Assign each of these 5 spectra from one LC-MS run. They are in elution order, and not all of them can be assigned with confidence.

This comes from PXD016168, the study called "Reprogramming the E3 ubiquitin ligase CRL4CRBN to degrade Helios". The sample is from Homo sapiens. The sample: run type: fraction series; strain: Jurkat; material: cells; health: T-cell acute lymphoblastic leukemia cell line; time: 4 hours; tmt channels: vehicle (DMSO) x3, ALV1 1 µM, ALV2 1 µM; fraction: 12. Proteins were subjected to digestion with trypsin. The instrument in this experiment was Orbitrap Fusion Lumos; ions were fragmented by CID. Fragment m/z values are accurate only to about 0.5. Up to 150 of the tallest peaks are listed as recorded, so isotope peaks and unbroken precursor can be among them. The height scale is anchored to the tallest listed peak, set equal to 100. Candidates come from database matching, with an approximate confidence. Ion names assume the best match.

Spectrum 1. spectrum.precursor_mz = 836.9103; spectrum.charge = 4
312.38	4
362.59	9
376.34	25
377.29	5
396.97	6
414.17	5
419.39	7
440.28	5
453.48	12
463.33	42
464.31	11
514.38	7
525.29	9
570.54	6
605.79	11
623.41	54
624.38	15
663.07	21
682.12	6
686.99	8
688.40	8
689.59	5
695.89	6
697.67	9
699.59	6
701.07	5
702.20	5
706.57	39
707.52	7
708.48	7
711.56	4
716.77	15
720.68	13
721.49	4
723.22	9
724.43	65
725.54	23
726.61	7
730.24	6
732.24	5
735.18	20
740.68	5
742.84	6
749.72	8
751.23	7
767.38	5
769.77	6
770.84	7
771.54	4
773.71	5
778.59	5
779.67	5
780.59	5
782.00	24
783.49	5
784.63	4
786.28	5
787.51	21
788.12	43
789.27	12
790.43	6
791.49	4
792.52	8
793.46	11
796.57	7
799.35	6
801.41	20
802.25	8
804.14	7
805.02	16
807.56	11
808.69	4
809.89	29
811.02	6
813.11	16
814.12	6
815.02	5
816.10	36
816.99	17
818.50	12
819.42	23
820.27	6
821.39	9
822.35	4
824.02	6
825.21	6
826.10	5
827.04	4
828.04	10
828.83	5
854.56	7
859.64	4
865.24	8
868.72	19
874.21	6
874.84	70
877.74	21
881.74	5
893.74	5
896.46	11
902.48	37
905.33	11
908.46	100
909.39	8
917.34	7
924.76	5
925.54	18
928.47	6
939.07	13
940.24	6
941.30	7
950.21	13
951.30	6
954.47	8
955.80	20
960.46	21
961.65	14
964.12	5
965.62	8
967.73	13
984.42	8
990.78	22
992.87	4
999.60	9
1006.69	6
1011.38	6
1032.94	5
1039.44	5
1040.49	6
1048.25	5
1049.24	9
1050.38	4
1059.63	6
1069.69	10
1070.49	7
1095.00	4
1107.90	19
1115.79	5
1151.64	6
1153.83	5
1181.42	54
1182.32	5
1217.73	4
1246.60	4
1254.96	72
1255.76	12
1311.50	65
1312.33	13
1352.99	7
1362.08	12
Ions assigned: 376.34 = y1, 377.29 = y1 isotope, 453.48 = b7++, 463.33 = y2, 464.31 = y2 isotope, 525.29 = b3, 605.79 = b10++, 623.41 = y3, 624.38 = y3 isotope, 663.07 = b11++, 706.57 = b12++, 724.43 = y4, 725.54 = y4 isotope, 735.18 = b13++, 792.52 = b6, 819.42 = y5-H2O, 820.27 = y5-H2O isotope, 868.72 = b16-H2O++, 877.74 = b16++, 939.07 = y14++, 967.73 = y15++, 1107.90 = b20++, 1181.42 = b21++, 1254.96 = b22++, 1311.50 = b23++, 1362.08 = b24++ or y23++
Best match: [+229.1629]-HSAPGLLSM[+15.9949]ANSGPSTN[+0.9840]GC[+57.0215]QFFITC[+57.0215]SK[+229.1629] 80%; [+229.1629]-HSAPGLLSM[+15.9949]ANSGPSTNGC[+57.0215]Q[+0.9840]FFITC[+57.0215]SK[+229.1629] 5%
Too few site-determining ions to place the modification firmly.

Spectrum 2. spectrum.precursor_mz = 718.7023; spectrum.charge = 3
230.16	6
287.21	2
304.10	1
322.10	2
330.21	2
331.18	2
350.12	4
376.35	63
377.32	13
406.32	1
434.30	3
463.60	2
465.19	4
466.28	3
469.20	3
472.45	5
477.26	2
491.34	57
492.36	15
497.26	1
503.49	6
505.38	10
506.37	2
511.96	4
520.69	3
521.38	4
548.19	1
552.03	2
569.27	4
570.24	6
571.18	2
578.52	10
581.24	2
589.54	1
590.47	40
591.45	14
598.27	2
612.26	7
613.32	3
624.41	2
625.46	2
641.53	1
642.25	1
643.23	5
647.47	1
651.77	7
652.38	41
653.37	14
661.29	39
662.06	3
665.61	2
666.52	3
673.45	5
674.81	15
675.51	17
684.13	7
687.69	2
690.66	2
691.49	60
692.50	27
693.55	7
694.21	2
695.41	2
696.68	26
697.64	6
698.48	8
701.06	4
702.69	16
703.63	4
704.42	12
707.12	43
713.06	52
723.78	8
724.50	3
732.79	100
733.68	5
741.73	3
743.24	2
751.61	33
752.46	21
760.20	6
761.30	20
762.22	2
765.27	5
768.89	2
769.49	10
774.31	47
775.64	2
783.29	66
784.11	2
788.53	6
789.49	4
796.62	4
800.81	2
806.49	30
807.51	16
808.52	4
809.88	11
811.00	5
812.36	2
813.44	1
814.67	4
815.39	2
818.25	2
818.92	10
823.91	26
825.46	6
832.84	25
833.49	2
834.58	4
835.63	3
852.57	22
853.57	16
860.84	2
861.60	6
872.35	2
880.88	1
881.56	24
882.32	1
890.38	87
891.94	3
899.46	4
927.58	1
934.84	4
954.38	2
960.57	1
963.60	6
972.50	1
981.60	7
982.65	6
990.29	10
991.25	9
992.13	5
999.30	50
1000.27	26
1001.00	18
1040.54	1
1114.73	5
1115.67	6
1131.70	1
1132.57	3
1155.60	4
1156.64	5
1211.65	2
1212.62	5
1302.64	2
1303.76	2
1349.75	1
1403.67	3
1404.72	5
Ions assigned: 287.21 = b1, 376.35 = y1, 377.32 = y1 isotope, 434.30 = b2, 491.34 = y2, 492.36 = y2 isotope, 505.38 = b3, 506.37 = b3 isotope, 578.52 = y8++, 590.47 = y3, 591.45 = y3 isotope, 652.38 = b4, 653.37 = b4 isotope, 673.45 = y4-H2O, 674.81 = b10++, 691.49 = y4, 692.50 = y4 isotope, 702.69 = y10++, 713.06 = precursor-H2O+++, 732.79 = b11++, 751.61 = b5 or y11++, 783.29 = b12++, 788.53 = y5-H2O, 806.49 = y5, 807.51 = y5 isotope, 825.46 = y12++, 832.84 = b13++, 834.58 = b6-H2O, 852.57 = b6, 890.38 = b14++, 981.60 = b7-H2O, 1040.54 = y7, 1114.73 = b8, 1155.60 = y8, 1211.65 = b9, 1302.64 = y9, 1403.67 = y10
Best match: [+229.1629]-GFAFVTFDD[-18.0106]HDTVDK[+229.1629] 85%

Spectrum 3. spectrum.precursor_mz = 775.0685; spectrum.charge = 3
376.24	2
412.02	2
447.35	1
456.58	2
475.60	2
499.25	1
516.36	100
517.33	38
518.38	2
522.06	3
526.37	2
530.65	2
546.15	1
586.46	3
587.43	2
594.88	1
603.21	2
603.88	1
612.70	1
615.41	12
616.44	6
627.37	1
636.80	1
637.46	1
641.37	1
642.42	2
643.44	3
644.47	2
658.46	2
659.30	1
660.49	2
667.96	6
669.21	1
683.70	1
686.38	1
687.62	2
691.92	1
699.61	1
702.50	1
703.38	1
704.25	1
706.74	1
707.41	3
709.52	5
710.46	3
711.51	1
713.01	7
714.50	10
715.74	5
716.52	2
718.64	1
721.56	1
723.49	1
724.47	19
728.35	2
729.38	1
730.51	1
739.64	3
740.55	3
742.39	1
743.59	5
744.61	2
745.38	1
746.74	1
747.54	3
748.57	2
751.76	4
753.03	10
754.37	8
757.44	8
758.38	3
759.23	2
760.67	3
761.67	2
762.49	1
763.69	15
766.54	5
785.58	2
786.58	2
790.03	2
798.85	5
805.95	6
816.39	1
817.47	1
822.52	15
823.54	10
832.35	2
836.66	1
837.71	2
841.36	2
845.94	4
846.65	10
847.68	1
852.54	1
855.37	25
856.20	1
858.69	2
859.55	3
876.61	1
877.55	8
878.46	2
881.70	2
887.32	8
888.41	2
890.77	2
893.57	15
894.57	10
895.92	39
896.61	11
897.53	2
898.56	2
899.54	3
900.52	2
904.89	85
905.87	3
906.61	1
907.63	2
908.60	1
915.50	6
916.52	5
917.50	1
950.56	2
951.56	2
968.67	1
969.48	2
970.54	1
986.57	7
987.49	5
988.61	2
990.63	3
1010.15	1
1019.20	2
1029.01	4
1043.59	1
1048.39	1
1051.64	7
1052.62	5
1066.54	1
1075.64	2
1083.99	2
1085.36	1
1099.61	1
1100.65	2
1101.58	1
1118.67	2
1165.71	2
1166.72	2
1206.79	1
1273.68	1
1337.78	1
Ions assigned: 516.36 = y4, 517.33 = y4 isotope, 615.41 = y5, 616.44 = y5 isotope, 709.52 = b5, 713.01 = b13++, 785.58 = y7, 822.52 = b6, 855.37 = b16++, 893.57 = b7, 894.57 = b7 isotope, 895.92 = b17-H2O++, 899.54 = y8, 900.52 = y8 isotope, 904.89 = b17++, 950.56 = b8, 986.57 = y9, 1051.64 = b9, 1052.62 = b9 isotope, 1100.65 = y10, 1101.58 = y10 isotope
Best match: [+229.1629]-ATGSYIAGTN[+0.9840]GNSNGLVPMLR 90%

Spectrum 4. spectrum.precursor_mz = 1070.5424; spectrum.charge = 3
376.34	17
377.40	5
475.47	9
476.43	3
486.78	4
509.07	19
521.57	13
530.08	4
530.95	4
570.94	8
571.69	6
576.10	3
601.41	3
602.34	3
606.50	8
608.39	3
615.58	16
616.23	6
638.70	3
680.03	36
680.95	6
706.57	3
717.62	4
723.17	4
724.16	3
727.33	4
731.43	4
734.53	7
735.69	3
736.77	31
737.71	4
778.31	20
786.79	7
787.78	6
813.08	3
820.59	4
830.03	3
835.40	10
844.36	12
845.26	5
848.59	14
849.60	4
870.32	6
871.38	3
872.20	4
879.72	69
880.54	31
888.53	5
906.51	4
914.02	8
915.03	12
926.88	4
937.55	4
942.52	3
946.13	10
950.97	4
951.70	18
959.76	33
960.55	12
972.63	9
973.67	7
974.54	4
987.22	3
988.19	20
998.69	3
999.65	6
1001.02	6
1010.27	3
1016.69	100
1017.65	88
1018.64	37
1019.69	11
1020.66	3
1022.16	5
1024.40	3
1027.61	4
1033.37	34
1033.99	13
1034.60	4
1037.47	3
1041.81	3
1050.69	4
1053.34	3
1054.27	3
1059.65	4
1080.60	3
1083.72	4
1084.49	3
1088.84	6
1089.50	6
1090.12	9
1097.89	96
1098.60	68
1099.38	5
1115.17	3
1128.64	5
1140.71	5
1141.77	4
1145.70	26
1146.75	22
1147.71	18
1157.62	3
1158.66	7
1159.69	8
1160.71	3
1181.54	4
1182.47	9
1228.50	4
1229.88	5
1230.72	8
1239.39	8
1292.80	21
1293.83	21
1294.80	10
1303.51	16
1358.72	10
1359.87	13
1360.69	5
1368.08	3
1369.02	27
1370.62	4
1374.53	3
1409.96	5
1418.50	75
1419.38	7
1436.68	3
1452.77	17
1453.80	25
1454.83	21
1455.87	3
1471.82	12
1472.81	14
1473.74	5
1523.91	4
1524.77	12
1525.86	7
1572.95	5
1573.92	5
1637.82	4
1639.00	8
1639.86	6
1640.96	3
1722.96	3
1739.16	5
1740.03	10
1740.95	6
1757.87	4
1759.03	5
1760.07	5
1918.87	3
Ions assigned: 376.34 = y1, 377.40 = y1 isotope, 475.47 = y2, 476.43 = y2 isotope, 509.07 = y7++, 601.41 = b3, 606.50 = y3, 615.58 = b9++, 680.03 = b10++, 734.53 = y4, 735.69 = y4 isotope, 736.77 = b11++, 835.40 = b13-H2O++ or b13-NH3++, 844.36 = b13++, 848.59 = y5, 849.60 = y5 isotope, 879.72 = b14++, 959.76 = b15++, 972.63 = b6, 973.67 = b6 isotope, 1016.69 = y7, 1033.37 = b16++, 1059.65 = b7, 1097.89 = b17++, 1140.71 = b8-H2O, 1141.77 = b8-H2O isotope, 1145.70 = y8, 1146.75 = y8 isotope, 1158.66 = b8, 1292.80 = y9, 1293.83 = b21-H2O++, 1358.72 = b10, 1452.77 = y10, 1453.80 = b11-H2O, 1471.82 = b11, 1472.81 = b11 isotope, 1523.91 = y11, 1572.95 = b12, 1573.92 = b12 isotope, 1637.82 = y12, 1740.03 = b14-H2O, 1740.95 = b14-H2O isotope, 1757.87 = b14, 1759.03 = b14 isotope
Best match: [+229.1629]-AYHEQ[+0.9840]LSVAEITNAC[+57.0215]FEPANQMVK[+229.1629] 90%

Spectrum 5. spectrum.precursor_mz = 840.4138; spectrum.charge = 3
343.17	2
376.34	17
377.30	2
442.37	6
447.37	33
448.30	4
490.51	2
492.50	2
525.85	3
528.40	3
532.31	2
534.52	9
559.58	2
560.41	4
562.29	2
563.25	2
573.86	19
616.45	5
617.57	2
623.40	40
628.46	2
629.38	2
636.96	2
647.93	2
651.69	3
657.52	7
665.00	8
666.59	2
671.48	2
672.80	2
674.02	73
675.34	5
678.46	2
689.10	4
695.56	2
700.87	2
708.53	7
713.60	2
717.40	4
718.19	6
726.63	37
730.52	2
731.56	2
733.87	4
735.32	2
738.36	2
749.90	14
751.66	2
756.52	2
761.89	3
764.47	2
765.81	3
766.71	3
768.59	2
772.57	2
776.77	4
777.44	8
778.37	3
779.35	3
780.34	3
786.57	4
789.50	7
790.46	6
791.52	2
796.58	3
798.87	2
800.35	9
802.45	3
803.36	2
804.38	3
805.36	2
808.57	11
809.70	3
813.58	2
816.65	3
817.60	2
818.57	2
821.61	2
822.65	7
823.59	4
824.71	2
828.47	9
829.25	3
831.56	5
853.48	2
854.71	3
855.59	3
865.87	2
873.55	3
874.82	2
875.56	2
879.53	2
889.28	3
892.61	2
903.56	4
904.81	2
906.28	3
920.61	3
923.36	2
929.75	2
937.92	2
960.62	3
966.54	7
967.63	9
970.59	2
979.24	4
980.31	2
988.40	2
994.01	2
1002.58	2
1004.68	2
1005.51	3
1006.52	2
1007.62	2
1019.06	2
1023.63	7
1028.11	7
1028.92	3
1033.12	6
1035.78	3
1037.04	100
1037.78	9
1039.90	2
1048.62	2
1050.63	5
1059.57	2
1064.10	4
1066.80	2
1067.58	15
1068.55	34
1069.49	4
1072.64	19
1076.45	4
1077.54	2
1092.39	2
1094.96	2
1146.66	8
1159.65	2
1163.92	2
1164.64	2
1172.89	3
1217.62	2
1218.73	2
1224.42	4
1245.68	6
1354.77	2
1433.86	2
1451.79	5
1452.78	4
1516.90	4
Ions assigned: 376.34 = y1, 447.37 = y2, 448.30 = y2 isotope, 534.52 = y7++, 560.41 = y3, 726.63 = y11++, 789.50 = y5, 800.35 = b12++, 903.56 = y6-NH3, 920.61 = y6, 967.63 = b6, 1037.04 = b16++, 1067.58 = y7, 1068.55 = b7, 1069.49 = b7 isotope, 1451.79 = y11
Best match: [+229.1629]-FDSN[+0.9840]C[+57.0215]ITPGTEFMDNLAK[+229.1629] 65%; [+229.1629]-FDSNC[+57.0215]ITPGTEFMDN[+0.9840]LAK[+229.1629] 10%
Too few site-determining ions to place the modification firmly.